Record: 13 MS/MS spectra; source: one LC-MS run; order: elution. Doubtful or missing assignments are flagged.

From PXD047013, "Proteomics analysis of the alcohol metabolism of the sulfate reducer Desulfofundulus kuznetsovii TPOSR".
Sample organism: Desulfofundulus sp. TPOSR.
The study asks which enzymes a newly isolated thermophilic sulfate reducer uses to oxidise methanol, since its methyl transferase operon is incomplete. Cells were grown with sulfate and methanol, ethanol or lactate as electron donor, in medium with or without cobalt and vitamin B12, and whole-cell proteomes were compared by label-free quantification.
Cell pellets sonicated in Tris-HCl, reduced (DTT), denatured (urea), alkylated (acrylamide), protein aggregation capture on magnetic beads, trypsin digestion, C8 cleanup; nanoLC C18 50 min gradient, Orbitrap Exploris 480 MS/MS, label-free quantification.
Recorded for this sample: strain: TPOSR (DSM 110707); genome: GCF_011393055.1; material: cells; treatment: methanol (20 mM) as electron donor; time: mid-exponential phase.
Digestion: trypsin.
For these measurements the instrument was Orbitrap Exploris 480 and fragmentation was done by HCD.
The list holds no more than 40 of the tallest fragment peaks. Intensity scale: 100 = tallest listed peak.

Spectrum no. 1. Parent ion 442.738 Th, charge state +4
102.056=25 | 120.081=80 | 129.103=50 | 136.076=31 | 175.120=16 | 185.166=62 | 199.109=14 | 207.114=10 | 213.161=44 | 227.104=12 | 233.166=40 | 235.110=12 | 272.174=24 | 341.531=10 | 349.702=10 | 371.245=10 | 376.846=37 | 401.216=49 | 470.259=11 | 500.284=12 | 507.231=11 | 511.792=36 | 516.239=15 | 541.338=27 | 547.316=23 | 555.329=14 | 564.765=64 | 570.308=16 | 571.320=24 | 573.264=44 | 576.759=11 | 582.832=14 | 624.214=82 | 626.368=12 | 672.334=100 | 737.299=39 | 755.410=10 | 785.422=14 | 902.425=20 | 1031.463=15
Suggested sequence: VKAIEVPEEDEEKPR - probable
Ion assignments:
102.056 → immonium E
175.120 → y1+
272.174 → y2+
376.846 → y9+++
507.231 → y8-H2O++
516.239 → y8++
541.338 → b5+
564.765 → y9++
902.425 → y7+
1031.463 → y8+

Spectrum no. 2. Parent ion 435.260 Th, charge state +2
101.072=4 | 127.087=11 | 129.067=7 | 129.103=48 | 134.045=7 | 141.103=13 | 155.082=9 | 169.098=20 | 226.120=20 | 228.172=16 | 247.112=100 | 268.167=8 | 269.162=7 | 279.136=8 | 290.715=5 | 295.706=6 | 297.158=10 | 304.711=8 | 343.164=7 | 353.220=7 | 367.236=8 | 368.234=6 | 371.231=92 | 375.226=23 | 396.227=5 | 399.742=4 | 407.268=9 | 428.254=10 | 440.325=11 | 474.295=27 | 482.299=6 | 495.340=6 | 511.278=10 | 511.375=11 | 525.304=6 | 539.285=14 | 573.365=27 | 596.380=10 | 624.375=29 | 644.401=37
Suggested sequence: AGPAVVKID - confident
Ion assignments:
101.072 → a2+
129.067 → b2+
134.045 → y1+
226.120 → b3+
268.167 → int. PAV
269.162 → a4+
297.158 → b4+
367.236 → int. PAVV
368.234 → a5+
371.231 → y7++
375.226 → y3+
396.227 → b5+
399.742 → y8++
440.325 → int. VVKI
474.295 → y4+
573.365 → y5+
644.401 → y6+

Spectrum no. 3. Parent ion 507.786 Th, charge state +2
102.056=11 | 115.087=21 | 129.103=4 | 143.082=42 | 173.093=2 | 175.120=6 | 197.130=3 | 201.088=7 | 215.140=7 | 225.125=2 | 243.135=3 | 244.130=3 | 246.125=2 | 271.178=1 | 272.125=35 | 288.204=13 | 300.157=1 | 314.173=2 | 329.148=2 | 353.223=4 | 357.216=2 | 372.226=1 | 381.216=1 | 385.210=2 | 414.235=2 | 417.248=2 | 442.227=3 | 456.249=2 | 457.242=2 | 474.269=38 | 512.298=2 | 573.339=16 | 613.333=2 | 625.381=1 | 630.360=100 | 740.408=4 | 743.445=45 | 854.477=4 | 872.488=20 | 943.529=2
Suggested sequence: AAELGVGEIR - confident
Ion assignments:
102.056 → immonium E
115.087 → a2+
143.082 → b2+
173.093 → int. AE-CO
175.120 → y1+
201.088 → int. AE
215.140 → int. EL-CO
225.125 → int. EL-H2O
243.135 → int. EL
244.130 → a3+
271.178 → y2-NH3+
272.125 → b3+
288.204 → y2+
300.157 → int. ELG
314.173 → int. AEL
357.216 → a4+
372.226 → y7++
385.210 → b4+
414.235 → a5+
417.248 → y3+
442.227 → b5+
457.242 → y4-NH3+
474.269 → y4+
573.339 → y5+
613.333 → y6-NH3+
630.360 → y6+
743.445 → y7+
854.477 → y8-H2O+
872.488 → y8+
943.529 → y9+

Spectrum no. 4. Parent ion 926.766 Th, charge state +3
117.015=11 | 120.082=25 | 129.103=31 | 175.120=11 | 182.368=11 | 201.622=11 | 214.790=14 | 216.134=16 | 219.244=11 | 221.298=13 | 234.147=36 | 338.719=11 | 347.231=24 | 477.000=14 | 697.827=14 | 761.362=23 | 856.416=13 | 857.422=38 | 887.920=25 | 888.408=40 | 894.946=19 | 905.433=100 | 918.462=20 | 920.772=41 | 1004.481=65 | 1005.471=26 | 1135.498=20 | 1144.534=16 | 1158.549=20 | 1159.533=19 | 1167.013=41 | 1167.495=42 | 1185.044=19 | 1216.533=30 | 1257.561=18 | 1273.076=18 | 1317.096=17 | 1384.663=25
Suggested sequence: REEVQSGAFPGPEHGFDM(ox)SEEVLSK - probable
Ion assignments:
120.082 → immonium F
129.103 → y1-H2O+
216.134 → y2-H2O+
234.147 → y2+
347.231 → y3+
697.827 → y12++
761.362 → b14++
857.422 → b8+
887.920 → y16++
905.433 → p-CH4SO+++
920.772 → p-H2O+++
1004.481 → b9+
1158.549 → b11+
1167.013 → b21++
1216.533 → b22++
1257.561 → y11+
1273.076 → b23++
1384.663 → b13+

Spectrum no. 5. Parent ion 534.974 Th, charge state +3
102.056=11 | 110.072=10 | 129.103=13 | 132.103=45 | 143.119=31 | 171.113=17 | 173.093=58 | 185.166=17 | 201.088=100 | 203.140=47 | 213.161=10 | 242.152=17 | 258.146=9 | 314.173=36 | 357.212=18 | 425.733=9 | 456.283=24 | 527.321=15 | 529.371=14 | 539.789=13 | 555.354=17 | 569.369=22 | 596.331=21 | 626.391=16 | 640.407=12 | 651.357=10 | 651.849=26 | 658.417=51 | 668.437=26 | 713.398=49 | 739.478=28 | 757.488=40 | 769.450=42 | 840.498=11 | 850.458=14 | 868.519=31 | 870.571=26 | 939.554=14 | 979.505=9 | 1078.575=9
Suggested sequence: GIIQIVEHPALDAAR - probable
Ion assignments:
102.056 → immonium E
110.072 → immonium H
143.119 → a2+
171.113 → b2+
425.733 → y8++
539.789 → y10++
596.331 → y11++
651.357 → y12-H2O++
651.849 → y12-NH3++
713.398 → y7+
850.458 → y8+
979.505 → y9+
1078.575 → y10+

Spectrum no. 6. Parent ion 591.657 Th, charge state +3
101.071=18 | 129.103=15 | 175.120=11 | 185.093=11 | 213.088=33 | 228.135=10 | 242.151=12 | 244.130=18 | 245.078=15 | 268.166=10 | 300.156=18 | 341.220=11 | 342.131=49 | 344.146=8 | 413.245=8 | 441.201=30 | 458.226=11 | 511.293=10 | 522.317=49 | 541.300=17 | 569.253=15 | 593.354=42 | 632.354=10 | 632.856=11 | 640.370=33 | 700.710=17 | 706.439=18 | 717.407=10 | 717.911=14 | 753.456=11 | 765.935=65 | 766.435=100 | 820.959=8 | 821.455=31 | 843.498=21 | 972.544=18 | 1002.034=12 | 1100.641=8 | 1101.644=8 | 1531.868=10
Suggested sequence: none found

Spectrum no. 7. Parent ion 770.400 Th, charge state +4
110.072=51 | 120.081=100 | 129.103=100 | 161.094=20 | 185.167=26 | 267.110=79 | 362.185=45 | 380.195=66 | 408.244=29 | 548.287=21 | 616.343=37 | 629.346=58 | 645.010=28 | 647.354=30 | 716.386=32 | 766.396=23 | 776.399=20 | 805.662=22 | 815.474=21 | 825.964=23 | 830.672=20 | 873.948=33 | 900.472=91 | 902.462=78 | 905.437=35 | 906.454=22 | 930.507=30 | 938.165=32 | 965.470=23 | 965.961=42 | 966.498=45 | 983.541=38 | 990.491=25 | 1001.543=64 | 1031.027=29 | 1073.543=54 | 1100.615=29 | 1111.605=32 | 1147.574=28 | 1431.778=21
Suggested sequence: HEIPAVEELEKGPW(diox)PSFVADAKQEALR - probable
Ion assignments:
110.072 → immonium H
120.081 → immonium F
267.110 → b2+
362.185 → b3-H2O+
380.195 → b3+
408.244 → y7++
548.287 → b5+
616.343 → y5+
629.346 → b6-H2O+
647.354 → b6+
716.386 → y13++
776.399 → b7+
815.474 → y7+
873.948 → y15++
900.472 → y24+++
902.462 → y16++
905.437 → b8+
930.507 → y8+
938.165 → y25+++
966.498 → y17++
983.541 → y9-H2O+
1001.543 → y9+
1031.027 → y18++
1100.615 → y10+
1147.574 → b10+
1431.778 → y13+

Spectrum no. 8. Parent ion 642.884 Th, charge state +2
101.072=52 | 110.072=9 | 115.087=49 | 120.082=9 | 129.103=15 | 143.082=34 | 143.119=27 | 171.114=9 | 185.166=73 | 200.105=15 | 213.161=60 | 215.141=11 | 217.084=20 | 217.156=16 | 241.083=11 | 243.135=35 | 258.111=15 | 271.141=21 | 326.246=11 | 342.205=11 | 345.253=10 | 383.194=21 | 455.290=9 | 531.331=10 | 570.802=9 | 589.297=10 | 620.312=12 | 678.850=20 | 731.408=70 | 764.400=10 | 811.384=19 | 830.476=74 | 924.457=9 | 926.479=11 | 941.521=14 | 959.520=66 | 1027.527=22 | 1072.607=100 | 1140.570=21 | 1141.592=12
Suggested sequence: LVLEVSDRIGAL - probable
Ion assignments:
143.119 → int. IG-CO
171.114 → int. IG
185.166 → a2+
213.161 → b2+
215.141 → int. LE-CO
243.135 → int. LE
326.246 → b3+
342.205 → int. VLE
455.290 → b4+
731.408 → y7+
830.476 → y8+
959.520 → y9+
1072.607 → y10+

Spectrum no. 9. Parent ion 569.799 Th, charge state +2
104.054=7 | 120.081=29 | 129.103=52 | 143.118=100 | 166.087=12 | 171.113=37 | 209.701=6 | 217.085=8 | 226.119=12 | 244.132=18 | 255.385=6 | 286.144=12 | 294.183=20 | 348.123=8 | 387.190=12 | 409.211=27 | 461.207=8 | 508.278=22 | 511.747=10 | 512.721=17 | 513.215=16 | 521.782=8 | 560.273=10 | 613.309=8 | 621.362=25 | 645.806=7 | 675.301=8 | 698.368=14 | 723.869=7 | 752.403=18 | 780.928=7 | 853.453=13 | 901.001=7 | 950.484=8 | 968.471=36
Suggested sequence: GLDTMLVDKF - confident
Ion assignments:
104.054 → immonium M
120.081 → immonium F
143.118 → a2+
166.087 → y1+
171.113 → b2+
217.085 → int. DT
244.132 → int. DK
286.144 → b3+
294.183 → y2+
348.123 → int. DTM
387.190 → b4+
409.211 → y3+
461.207 → int. LDTM
508.278 → y4+
613.309 → b6-H2O+
621.362 → y5+
752.403 → y6+
853.453 → y7+
968.471 → y8+

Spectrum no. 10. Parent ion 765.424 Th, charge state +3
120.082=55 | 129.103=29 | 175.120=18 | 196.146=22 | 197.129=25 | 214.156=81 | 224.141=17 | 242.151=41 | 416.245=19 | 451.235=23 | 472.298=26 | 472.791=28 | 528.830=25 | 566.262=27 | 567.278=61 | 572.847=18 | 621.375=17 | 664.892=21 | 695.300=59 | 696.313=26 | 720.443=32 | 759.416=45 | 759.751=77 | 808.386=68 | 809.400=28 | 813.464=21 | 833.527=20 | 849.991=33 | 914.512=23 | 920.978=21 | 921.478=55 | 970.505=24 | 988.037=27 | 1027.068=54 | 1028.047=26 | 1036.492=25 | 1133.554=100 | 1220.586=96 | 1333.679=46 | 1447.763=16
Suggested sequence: QILVEKHLISPDLLEN(deam)FER - confident
Ion assignments:
120.082 → immonium F
175.120 → y1+
214.156 → a2+
224.141 → b2-H2O+
242.151 → b2+
416.245 → b7-NH3++
451.235 → y3+
472.298 → b8-H2O++
472.791 → b8-NH3++
528.830 → b9-H2O++
566.262 → y4+
567.278 → y9++
572.847 → b10-NH3++
621.375 → b11-NH3++
695.300 → y5+
759.416 → p-H2O+++
759.751 → p-NH3+++
808.386 → y6+
920.978 → y15++
921.478 → y7+
970.505 → y16++
1027.068 → y17++
1036.492 → y8+
1133.554 → y9+
1220.586 → y10+
1333.679 → y11+

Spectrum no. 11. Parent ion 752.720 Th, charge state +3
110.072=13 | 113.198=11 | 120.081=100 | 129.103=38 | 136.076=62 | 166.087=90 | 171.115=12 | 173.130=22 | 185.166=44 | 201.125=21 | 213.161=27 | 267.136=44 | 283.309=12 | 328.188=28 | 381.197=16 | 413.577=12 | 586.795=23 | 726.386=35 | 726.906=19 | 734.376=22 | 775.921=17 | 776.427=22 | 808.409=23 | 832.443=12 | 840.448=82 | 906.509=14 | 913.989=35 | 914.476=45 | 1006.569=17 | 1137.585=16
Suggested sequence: LVDLSYPLHRDAAVEFYTF - probable
Ion assignments:
110.072 → immonium H
120.081 → immonium F
136.076 → immonium Y
166.087 → y1+
171.115 → int. AV
173.130 → int. LS-CO
185.166 → a2+
201.125 → int. LS
213.161 → b2+
267.136 → y2+
328.188 → b3+
726.386 → b13++
775.921 → b14++
776.427 → b14++ M+1
840.448 → b15++
913.989 → b16++

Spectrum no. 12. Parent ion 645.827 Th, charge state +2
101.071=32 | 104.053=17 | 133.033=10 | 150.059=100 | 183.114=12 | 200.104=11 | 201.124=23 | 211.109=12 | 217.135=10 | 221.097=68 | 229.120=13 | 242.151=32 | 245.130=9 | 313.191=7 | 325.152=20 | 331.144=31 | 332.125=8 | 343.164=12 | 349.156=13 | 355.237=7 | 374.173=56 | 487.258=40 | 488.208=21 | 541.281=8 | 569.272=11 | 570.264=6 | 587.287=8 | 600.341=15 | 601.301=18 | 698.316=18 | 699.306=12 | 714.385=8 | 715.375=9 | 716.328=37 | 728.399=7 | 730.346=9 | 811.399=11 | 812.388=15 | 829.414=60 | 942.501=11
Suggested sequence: EVNPFEIIQAM - confident
Ion assignments:
101.071 → immonium Q
104.053 → immonium M
150.059 → y1+
200.104 → int. QA
201.124 → a2+
211.109 → b2-H2O+
217.135 → int. PF-CO
221.097 → y2+
229.120 → b2+
242.151 → int. IQ
245.130 → int. PF
313.191 → int. IQA
325.152 → b3-H2O+
331.144 → y3-H2O+
343.164 → b3+
349.156 → y3+
355.237 → int. IIQ
374.173 → int. PFE
487.258 → int. PFEI
569.272 → b5-H2O+
570.264 → b5-NH3+
587.287 → b5+
600.341 → int. PFEII
698.316 → b6-H2O+
699.306 → b6-NH3+
716.328 → b6+
728.399 → int. PFEIIQ
811.399 → b7-H2O+
812.388 → b7-NH3+
829.414 → b7+
942.501 → b8+

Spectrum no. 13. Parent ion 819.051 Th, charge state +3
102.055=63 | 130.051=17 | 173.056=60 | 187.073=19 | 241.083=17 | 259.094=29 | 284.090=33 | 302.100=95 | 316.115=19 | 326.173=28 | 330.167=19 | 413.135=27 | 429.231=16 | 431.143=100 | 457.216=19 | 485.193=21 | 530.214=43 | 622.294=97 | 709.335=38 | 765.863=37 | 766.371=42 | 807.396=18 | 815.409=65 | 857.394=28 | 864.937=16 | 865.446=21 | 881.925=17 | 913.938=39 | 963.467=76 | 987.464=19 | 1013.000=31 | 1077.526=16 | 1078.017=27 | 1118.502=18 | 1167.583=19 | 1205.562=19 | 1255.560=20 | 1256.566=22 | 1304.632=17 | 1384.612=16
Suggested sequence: DGEEVVITDLEHMLDHPLDMF - confident
Ion assignments:
102.055 → immonium E
173.056 → b2+
187.073 → int. GE
241.083 → int. EE-H2O
259.094 → int. EE
284.090 → b3-H2O+
302.100 → b3+
316.115 → int. GEE
326.173 → int. PLD
330.167 → int. ITD
413.135 → b4-H2O+
431.143 → b4+
457.216 → int. PLDM
530.214 → b5+
622.294 → y5+
857.394 → y14++
913.938 → y15++
963.467 → y16++
987.464 → y8+
1013.000 → y17++
1077.526 → y18++
1118.502 → y9+
1255.560 → y10+
1256.566 → y10+ M+1
1384.612 → y11+